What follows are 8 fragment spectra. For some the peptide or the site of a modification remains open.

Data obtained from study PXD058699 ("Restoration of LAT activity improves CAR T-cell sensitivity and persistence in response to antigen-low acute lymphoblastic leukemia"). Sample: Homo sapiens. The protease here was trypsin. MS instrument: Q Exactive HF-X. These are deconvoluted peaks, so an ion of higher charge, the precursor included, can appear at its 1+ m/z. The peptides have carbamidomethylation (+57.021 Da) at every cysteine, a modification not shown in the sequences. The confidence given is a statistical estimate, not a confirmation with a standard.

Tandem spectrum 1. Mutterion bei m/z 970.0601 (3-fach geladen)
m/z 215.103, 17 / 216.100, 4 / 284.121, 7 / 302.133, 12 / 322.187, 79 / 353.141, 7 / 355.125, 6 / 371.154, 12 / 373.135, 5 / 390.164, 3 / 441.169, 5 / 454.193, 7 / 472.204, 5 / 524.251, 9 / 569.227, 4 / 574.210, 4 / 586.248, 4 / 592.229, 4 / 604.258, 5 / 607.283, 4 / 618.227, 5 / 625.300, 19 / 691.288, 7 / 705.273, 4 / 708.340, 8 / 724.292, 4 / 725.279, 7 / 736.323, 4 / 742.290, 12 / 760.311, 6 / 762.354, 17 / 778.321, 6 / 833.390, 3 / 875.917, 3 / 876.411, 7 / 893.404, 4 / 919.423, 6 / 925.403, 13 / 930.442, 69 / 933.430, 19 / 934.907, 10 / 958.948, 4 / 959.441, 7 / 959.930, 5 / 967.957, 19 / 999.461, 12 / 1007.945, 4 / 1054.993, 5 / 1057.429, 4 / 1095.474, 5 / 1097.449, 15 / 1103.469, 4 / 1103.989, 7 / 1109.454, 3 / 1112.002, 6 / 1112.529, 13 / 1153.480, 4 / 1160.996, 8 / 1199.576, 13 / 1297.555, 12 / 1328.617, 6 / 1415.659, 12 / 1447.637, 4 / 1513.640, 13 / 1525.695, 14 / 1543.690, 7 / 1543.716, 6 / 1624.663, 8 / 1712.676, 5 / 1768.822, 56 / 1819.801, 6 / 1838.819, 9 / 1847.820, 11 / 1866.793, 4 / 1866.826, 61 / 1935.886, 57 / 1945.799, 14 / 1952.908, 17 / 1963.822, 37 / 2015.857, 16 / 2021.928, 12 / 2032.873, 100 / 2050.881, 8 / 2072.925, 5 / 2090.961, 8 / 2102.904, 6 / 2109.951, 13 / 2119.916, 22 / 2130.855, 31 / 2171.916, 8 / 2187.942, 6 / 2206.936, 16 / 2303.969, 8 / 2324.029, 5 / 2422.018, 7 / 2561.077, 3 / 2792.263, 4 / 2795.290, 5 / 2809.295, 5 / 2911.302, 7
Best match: VDSSTNSSPS[Phospho]PQQSESLS[Phospho]PAHTSDFR
Assignment confidence: high
Lower-ranked matches: VDSSTNSS[Phospho]PSPQQSESLS[Phospho]PAHTSDFR, very low
The site of the modification is ambiguous.
Labelled peaks under the best match: 215.103 b2 | 216.100 internal-TN | 284.121 b3-18 | 302.133 b3 | 322.187 y2 | 371.154 b4-18 | 390.164 internal-SSTN | 472.204 b5-18 | 524.251 y4 | 586.248 b6-18 | 604.258 b6 | 607.283 y5-18 | 618.227 internal-PS[Phospho]PQQ | 625.300 y5 | 691.288 b7 | 708.340 y13-98^2 | 760.311 b8-18 | 762.354 y6 | 778.321 b8 | 833.390 y7 | 925.403 y16-17^2 | 930.442 y8 | 999.461 y9-98 | 1057.429 y18-17^2 | 1097.449 y9 | 1103.989 y20-98^2 | 1109.454 y19^2 | 1160.996 y21-98^2 | 1199.576 y11-98 | 1297.555 y11 | 1328.617 y12-98 | 1415.659 y13-98 | 1513.640 y13 | 1543.716 y14-98 | 1624.663 y14-17 | 1768.822 y16-98 | 1866.793 y16 | 2032.873 y18-98 | 2119.916 y19-98 | 2130.855 y18 | 2206.936 y20-98 | 2422.018 y22-98

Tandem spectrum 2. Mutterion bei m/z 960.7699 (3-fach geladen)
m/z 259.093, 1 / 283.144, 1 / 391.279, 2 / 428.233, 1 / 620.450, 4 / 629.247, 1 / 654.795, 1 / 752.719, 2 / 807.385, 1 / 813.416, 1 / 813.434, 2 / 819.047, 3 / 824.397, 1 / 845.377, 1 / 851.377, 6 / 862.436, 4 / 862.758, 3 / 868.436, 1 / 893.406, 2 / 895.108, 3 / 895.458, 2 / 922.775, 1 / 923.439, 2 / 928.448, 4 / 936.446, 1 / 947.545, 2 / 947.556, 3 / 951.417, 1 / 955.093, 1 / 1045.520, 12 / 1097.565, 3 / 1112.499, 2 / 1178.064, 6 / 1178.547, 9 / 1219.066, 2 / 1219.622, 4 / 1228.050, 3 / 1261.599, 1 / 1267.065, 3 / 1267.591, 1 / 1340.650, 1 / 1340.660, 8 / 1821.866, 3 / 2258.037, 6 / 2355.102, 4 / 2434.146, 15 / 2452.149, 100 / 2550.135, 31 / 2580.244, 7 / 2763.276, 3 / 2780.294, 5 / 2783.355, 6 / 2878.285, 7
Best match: AMKPPGGESSNLFGS[Phospho]PEEATPSSRPNR
Assignment confidence: moderate
Lower-ranked matches: AMKPPGGESSNLFGSPEEAT[Phospho]PSSRPNR, very low
The site of the modification is ambiguous.
Labelled peaks under the best match: 259.093 internal-EE | 283.144 b6-17^2 | 428.233 b4 | 807.385 y15-98^2 | 813.434 y7 | 893.406 y25^3 | 955.093 precursor-17^3 | 1112.499 y20-18^2 | 1178.064 y23-98^2 | 1267.065 y24-17^2 | 1340.660 y12 | 2258.037 y22-98 | 2355.102 y23-98 | 2452.149 y24-98 | 2550.135 y24 | 2580.244 y25-98

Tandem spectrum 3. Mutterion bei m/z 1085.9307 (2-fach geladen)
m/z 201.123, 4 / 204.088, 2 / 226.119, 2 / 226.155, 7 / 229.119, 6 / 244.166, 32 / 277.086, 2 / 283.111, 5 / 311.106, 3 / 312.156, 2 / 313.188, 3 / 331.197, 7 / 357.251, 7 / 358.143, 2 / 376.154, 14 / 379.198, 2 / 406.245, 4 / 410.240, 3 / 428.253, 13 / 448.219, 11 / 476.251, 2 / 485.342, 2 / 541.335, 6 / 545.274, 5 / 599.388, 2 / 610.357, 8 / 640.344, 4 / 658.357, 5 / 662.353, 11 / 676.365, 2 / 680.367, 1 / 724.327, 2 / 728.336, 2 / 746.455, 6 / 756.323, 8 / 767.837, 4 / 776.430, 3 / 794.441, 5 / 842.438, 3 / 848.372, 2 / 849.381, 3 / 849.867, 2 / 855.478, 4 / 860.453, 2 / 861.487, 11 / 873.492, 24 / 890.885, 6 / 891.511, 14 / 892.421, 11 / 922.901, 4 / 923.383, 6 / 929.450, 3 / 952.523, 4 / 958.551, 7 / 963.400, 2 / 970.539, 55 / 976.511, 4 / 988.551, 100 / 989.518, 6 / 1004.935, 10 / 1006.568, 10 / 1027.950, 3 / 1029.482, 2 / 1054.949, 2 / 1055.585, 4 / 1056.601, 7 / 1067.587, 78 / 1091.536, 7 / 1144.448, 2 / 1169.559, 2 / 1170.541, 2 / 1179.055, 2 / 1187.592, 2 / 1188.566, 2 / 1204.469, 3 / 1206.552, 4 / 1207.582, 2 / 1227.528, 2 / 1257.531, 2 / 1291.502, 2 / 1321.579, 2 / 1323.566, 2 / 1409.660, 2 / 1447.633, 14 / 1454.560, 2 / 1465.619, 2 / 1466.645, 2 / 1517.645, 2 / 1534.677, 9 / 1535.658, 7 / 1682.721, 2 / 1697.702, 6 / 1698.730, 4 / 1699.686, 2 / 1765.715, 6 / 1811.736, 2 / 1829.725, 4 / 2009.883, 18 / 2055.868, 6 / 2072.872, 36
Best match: VEM[Oxidation]YSGS[Phospho]DDDDDFNKLPK
Assignment confidence: high
Lower-ranked matches: VEM[Oxidation]YS[Phospho]GSDDDDDFNKLPK, very low
The site of the modification is ambiguous.
Labelled peaks under the best match: 201.123 a2 | 226.155 y2-18 | 229.119 b2 | 244.166 y2 | 312.156 b3-64 | 357.251 y3 | 358.143 b3-18 | 376.154 b3 | 485.342 y4 | 599.388 y5 | 724.327 y13-98^2 | 746.455 y6 | 767.837 y14-98^2 | 861.487 y7 | 976.511 y8 | 1091.536 y9 | 1188.566 y10-18 | 1206.552 y10 | 1321.579 y11 | 1447.633 y13-98 | 1534.677 y14-98 | 1829.725 b16-98

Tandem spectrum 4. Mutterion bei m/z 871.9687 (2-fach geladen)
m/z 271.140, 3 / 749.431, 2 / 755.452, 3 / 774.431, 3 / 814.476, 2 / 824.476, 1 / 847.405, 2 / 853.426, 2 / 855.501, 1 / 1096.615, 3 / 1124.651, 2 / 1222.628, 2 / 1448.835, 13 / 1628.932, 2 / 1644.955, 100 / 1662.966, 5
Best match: LT[Phospho]PVRPAAASPIVSGAR
Assignment confidence: low
Labelled peaks: 1096.615 y12 | 1448.835 y15

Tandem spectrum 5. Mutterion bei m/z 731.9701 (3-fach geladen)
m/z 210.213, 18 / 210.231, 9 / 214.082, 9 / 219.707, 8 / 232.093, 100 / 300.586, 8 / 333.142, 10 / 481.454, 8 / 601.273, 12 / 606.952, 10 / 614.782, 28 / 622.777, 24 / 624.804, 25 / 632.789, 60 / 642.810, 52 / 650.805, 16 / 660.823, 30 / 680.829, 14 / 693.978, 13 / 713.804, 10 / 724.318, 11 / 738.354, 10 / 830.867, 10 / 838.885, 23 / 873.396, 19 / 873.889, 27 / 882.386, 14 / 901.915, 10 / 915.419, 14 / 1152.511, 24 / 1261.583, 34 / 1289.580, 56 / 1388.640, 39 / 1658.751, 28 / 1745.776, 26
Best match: TSFNHHINSNHVSSNSTGSS[Phospho]
Assignment confidence: moderate
Lower-ranked matches: TSFNHHINSNHVSSNSTGS[Phospho]S, very low
The site of the modification is ambiguous.
Labelled peaks under the best match: 232.093 y3-98 | 333.142 y4-98 | 724.318 b6 | 738.354 b13^2 | 838.885 b15^2 | 873.396 b16-18^2 | 873.889 b16-17^2 | 882.386 b16^2 | 1152.511 b10 | 1261.583 a11 | 1289.580 b11 | 1388.640 b12 | 1658.751 b15-18 | 1745.776 b16-18

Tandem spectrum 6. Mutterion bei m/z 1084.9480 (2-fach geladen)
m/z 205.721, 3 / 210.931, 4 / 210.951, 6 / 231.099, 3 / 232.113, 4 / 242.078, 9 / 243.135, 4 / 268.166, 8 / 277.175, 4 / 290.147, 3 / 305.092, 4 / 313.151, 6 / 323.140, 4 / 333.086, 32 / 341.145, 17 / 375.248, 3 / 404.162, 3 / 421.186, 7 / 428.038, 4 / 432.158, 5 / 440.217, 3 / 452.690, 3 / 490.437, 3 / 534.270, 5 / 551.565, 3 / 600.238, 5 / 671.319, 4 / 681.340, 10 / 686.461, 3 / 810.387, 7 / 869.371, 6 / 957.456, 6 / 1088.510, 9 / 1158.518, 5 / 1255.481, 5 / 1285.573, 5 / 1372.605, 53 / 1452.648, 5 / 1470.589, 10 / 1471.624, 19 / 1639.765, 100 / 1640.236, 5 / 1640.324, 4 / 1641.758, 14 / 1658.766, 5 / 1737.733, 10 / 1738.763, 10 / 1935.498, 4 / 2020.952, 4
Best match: GDCVPAVSQS[Phospho]MFEFLMDR
Assignment confidence: very high
Labelled peaks: 268.166 internal-VPA | 290.147 y2 | 305.092 a3 | 333.086 b3 | 404.162 y3-17 | 421.186 y3 | 432.158 b4 | 534.270 y4 | 600.238 b6 | 681.340 y5 | 810.387 y6 | 869.371 y14^2 | 957.456 y7 | 1088.510 y8 | 1255.481 y9 | 1285.573 y10-98 | 1372.605 y11-98 | 1470.589 y11 | 1639.765 y14-98 | 1737.733 y14

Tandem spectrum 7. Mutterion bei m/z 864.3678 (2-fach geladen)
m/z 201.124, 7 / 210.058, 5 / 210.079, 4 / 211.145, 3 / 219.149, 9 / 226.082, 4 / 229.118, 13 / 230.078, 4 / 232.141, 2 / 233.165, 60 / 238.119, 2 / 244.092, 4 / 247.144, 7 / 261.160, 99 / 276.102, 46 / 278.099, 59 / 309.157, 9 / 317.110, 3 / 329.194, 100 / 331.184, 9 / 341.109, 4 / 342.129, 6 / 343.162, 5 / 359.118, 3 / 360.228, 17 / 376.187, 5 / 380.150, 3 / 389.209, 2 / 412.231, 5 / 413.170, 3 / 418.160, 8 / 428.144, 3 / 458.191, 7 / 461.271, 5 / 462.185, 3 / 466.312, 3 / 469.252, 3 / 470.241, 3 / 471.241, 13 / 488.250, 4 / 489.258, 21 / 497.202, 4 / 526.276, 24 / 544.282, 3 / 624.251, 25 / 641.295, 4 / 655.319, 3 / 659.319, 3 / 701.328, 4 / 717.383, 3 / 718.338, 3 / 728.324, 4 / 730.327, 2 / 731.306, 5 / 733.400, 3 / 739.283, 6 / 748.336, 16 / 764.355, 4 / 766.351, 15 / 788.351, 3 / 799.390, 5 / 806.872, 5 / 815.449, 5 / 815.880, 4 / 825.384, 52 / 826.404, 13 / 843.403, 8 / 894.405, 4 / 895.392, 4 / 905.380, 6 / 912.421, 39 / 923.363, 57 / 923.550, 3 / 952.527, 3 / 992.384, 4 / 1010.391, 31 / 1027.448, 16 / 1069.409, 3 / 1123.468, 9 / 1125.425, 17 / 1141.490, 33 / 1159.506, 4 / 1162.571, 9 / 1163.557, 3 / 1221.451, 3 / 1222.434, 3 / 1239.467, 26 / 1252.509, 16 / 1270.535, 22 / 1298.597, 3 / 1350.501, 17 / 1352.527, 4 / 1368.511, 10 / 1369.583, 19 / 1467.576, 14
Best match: LFVENDSPSDGGT[Phospho]PGR
Assignment confidence: very high
Labelled peaks: 201.124 internal-VE-28 | 219.149 internal-FV-28 | 226.082 internal-EN-18 | 229.118 internal-VE | 230.078 internal-ND | 232.141 y2 | 233.165 a2 | 244.092 internal-EN | 247.144 internal-FV | 261.160 b2 | 317.110 internal-NDS | 329.194 y3 | 341.109 internal-END-18 | 343.162 internal-VEN | 359.118 internal-END | 360.228 b3 | 376.187 internal-FVE | 412.231 y4-98 | 458.191 internal-VEND | 462.185 y9^2 | 469.252 y5-98 | 526.276 y6-98 | 624.251 y6 | 641.295 y7-98 | 718.338 b6 | 739.283 y7 | 788.351 b7-17 | 825.384 y9-98 | 912.421 y10-98 | 923.363 y9 | 992.384 y10-18 | 1010.391 y10 | 1027.448 y11-98 | 1125.425 y11 | 1141.490 y12-98 | 1221.451 y12-18 | 1222.434 y12-17 | 1239.467 y12 | 1270.535 y13-98 | 1350.501 y13-18 | 1368.511 y13 | 1467.576 y14

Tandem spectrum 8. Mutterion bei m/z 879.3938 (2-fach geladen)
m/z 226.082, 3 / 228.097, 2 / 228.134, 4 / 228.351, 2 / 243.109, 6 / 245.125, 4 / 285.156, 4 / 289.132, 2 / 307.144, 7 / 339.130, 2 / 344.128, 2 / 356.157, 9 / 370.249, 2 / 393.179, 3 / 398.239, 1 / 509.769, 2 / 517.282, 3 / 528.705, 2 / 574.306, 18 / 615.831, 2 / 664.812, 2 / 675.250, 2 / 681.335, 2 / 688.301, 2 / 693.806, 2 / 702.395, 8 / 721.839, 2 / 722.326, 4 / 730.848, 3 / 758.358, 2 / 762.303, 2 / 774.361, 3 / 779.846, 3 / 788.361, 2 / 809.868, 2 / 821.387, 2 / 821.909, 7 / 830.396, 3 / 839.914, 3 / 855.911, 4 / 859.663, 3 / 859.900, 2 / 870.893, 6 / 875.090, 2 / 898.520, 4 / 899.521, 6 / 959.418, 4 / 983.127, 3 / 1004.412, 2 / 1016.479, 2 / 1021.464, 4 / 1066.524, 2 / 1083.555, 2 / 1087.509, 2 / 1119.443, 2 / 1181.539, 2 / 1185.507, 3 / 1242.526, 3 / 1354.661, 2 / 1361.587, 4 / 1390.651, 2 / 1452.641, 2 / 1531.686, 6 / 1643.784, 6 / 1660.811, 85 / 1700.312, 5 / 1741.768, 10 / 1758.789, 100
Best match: LS[Phospho]DDFDSPVKGPLCK
Assignment confidence: low
Lower-ranked matches: LSDDFDS[Phospho]PVKGPLCK, very low
The site of the modification is ambiguous.
Labelled peaks under the best match: 289.132 y2-18 | 307.144 y2 | 517.282 y4 | 574.306 y5 | 702.395 y6 | 730.848 y13-17^2 | 762.303 b7-98 | 898.520 y8 | 1083.555 y10-17